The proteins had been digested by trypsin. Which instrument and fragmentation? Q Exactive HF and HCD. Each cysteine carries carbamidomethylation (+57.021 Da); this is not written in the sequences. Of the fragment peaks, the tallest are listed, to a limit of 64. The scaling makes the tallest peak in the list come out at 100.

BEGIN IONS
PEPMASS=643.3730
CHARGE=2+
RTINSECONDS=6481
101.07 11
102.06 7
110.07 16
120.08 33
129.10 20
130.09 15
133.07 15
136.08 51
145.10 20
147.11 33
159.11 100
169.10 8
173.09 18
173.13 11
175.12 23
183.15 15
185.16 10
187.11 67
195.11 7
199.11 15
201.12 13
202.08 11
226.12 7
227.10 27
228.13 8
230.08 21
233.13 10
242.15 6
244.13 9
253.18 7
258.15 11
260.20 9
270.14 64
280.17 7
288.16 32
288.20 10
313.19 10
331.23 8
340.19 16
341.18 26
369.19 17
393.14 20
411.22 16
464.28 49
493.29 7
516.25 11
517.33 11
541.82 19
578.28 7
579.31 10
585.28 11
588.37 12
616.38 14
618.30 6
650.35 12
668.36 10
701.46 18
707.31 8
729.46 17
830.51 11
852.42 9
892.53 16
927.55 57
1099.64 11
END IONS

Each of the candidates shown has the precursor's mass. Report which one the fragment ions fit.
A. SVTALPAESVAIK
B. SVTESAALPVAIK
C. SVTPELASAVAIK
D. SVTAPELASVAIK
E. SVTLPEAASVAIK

The answer is D. Matched b and y ions by option: 9 for A, 6 for B, 7 for C, 12 for D and 8 for E.

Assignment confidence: very high
Peak assignments: 159.11 (a2), 187.11 (b2), 270.14 (b3-H2O), 927.55 (y9), 464.28 (y9++), 147.11 (y1), 288.16 (b3), 227.10 (int PE), 341.18 (b4-H2O), 129.10 (y1-H2O), 145.10 (int TA-CO), 701.46 (y7), 173.09 (int TA), 411.22 (int APEL), 340.19 (int PEL), 130.09 (y1-NH3), 199.11 (int PE-CO), 201.12 (int VT), 588.37 (y6), 1099.64 (y11), 173.13 (int VT-CO), 830.51 (y8), 258.15 (int ASV), 517.33 (y5), 260.20 (y2), 169.10 (b2-H2O), 331.23 (y3), 102.06 (imm. E)